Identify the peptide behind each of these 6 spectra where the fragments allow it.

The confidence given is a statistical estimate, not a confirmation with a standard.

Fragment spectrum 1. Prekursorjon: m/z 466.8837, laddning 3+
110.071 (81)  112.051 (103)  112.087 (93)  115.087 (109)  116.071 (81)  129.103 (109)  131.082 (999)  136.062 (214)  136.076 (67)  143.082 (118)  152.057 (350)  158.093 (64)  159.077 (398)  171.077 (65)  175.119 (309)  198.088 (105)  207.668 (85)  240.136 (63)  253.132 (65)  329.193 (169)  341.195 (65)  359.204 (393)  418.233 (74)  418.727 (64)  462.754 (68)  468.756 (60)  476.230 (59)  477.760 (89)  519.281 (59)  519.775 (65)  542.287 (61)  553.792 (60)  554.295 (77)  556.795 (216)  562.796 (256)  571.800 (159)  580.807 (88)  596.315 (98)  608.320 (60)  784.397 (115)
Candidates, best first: unidentified

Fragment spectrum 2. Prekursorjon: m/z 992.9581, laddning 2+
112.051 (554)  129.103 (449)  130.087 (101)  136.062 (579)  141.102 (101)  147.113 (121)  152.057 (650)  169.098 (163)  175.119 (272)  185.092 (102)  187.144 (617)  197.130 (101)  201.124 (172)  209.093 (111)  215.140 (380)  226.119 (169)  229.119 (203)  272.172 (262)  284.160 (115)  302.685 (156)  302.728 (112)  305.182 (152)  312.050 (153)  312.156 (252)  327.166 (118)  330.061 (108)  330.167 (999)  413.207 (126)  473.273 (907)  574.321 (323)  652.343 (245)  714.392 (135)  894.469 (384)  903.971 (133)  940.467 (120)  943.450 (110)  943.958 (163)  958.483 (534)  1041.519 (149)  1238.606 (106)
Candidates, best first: none found

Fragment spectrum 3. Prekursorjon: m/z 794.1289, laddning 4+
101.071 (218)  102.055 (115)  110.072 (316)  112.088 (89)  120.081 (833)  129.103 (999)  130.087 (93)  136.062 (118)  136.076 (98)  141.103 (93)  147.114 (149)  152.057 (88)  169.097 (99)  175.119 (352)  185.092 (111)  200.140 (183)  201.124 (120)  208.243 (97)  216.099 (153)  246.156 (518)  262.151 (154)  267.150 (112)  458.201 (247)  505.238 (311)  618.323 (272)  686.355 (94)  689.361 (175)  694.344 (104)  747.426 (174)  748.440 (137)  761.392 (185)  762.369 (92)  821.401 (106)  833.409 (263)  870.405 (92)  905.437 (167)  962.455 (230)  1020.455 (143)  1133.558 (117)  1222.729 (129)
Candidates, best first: no reliable match

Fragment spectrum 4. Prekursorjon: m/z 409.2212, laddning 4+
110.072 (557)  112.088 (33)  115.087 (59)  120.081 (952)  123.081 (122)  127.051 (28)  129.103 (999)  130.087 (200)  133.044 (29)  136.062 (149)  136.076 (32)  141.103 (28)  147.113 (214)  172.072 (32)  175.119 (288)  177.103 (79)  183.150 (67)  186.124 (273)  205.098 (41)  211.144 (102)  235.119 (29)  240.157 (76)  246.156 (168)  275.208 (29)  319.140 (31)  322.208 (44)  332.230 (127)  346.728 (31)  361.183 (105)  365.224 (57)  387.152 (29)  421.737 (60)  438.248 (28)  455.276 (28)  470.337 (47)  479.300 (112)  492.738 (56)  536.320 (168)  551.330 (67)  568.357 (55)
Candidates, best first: no confident match

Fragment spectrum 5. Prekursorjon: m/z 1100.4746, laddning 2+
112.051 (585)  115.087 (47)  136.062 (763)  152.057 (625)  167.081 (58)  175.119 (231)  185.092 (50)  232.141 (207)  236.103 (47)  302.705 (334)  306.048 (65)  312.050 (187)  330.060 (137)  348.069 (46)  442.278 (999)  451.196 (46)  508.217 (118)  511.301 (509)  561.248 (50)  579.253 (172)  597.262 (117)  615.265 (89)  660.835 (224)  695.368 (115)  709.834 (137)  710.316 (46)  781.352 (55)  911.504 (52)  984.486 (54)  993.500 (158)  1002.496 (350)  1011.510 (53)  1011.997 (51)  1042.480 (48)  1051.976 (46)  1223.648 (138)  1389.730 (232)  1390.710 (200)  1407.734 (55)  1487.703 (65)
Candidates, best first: no confident match

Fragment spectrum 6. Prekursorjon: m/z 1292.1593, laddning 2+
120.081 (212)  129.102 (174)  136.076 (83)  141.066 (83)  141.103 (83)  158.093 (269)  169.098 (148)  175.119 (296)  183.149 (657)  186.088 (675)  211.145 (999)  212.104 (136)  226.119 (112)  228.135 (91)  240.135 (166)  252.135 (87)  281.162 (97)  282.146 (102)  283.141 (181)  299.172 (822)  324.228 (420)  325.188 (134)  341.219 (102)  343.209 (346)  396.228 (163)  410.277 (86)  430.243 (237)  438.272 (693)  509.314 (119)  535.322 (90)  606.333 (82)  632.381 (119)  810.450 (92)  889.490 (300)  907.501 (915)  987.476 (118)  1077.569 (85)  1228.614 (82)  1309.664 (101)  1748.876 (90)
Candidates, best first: no confident match

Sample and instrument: Sampled organism(s): Neurospora crassa. MS used: Q Exactive.